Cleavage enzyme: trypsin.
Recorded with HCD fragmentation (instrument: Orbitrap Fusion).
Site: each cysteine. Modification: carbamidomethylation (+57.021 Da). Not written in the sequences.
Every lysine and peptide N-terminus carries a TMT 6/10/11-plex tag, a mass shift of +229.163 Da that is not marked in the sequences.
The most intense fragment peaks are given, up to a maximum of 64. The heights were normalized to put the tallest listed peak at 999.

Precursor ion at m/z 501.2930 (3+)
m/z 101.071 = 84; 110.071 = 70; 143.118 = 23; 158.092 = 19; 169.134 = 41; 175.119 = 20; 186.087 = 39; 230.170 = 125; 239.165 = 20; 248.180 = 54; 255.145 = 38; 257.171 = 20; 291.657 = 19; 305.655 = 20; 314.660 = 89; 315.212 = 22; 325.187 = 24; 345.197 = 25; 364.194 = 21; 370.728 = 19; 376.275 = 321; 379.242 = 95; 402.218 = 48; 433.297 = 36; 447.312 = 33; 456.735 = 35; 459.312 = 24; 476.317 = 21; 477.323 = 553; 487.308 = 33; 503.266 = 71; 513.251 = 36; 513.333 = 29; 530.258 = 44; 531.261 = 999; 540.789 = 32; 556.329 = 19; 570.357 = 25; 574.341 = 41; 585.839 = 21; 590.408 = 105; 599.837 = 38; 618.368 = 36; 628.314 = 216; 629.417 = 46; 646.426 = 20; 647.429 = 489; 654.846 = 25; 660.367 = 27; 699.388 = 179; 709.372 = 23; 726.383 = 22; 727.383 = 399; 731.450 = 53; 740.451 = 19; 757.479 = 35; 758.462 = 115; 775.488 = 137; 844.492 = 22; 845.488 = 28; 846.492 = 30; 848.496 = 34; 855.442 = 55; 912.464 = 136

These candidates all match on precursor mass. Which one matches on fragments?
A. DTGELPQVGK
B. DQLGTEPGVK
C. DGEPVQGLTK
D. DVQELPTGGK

Candidate C: DGEPVQGLTK.

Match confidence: 99%
Fragment annotation: 101.071 [Imm-Q], 158.092 [QG-CO internal], 186.087 [QG internal], 230.170 [cleaved tag], 239.165 [y2²⁺], 315.212 [y4-H2O²⁺], 325.187 [PVQ internal], 345.197 [b1], 376.275 [y1], 379.242 [y5-H2O²⁺], 402.218 [b2], 459.312 [y2-H2O], 477.323 [y2], 503.266 [a3], 513.251 [b3-H2O], 531.261 [b3], 590.408 [y3], 628.314 [b4], 629.417 [y4-H2O], 647.429 [y4], 699.388 [a5], 709.372 [b5-H2O], 727.383 [b5], 757.479 [y5-H2O], 758.462 [y5-NH3], 775.488 [y5], 855.442 [b6], 912.464 [b7]